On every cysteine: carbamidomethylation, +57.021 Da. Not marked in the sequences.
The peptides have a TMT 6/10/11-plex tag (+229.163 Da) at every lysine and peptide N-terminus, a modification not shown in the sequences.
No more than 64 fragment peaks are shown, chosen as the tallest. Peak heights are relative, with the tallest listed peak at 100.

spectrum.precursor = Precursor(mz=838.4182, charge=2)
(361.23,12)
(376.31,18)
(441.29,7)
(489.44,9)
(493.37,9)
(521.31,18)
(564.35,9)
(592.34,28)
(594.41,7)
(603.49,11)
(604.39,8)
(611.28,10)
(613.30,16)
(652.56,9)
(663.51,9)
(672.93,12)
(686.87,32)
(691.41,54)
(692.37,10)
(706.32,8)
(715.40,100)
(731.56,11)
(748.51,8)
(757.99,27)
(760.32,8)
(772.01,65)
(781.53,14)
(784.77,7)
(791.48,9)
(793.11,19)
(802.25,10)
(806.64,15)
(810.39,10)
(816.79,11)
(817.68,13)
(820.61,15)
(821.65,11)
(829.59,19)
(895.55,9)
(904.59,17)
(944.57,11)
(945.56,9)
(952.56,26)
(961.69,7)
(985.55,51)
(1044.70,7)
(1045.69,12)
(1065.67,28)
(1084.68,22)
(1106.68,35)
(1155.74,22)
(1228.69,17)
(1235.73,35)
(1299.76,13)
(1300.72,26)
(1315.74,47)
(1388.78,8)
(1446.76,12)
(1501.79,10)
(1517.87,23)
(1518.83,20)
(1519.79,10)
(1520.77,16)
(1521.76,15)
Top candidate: MCAVFGGIYCLR [near certain, 99%]
Calculated mass: 1674.8247 Da; Share of listed intensity explained: 38%; Backbone bonds with an ion: 10 of 11; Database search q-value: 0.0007; Measured neutral mass: 1674.822 Da; Order not shown by the fragments: F5-G6
Fragment assignments: 361.23 is b1, 493.37 is a2, 521.31 is b2, 564.35 is a3, 592.34 is b3, 594.41 is y4-NH3, 611.28 is y4, 663.51 is a4, 691.41 is b4, 692.37 is b4 isotope, 706.32 is y5-H2O, 781.53 is y6, 829.59 is precursor-H2O++, 895.55 is b6, 952.56 is b7, 985.55 is y8, 1065.67 is b8, 1084.68 is y9, 1155.74 is y10, 1228.69 is b9, 1315.74 is y11, 1388.78 is b10, 1501.79 is b11

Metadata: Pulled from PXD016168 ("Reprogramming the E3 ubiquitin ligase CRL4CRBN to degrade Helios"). Organism(s): Homo sapiens. The sample: run type: fraction series; strain: Jurkat; material: cells; health: T-cell acute lymphoblastic leukemia cell line; time: 4 hours; tmt channels: vehicle (DMSO) x3, ALV1 1 µM, ALV2 1 µM; fraction: 18. Digestion enzyme: trypsin. Acquisition: CID on Orbitrap Fusion Lumos. Low-resolution MS/MS; allow 0.5 m/z on fragment masses.